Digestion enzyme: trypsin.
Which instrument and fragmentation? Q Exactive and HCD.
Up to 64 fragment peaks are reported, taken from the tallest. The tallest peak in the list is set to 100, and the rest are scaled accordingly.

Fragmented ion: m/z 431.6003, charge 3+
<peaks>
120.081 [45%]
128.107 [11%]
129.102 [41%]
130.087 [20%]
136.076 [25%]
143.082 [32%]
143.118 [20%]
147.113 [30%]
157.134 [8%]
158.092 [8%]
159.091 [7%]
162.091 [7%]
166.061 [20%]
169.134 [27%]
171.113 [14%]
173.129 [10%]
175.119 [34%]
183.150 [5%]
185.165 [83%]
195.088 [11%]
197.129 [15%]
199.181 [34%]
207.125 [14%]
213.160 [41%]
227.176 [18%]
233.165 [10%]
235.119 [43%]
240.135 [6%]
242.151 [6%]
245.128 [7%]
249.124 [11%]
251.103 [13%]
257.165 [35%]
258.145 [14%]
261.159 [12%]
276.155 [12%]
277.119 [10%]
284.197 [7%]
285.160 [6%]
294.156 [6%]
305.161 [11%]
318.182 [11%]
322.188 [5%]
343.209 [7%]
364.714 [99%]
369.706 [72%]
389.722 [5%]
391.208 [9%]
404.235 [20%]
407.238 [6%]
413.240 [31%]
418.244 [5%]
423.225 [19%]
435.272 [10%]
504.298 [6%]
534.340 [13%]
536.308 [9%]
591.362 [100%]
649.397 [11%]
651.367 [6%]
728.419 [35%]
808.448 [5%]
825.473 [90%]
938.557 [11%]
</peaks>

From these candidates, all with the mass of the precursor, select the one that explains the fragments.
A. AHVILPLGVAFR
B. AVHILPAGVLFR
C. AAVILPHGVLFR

(C)
Matches among the b and y ions: 3 for A, 6 for B and 12 for C.

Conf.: confident, 99%
Labelled peaks: 120.081: imm F; 143.082: b2; 158.092: y1-17; 175.119: y1; 242.151: b3; 284.197: internal AVI; 294.156: internal HGV; 305.161: y2-17; 322.188: y2; 364.714: y6(2+); 391.208: internal PHGV; 407.238: internal HGVL; 413.240: y7(2+); 418.244: y3-17; 435.272: y3; 534.340: y4; 591.362: y5; 651.367: internal PHGVLF; 728.419: y6; 808.448: y7-17; 825.473: y7; 938.557: y8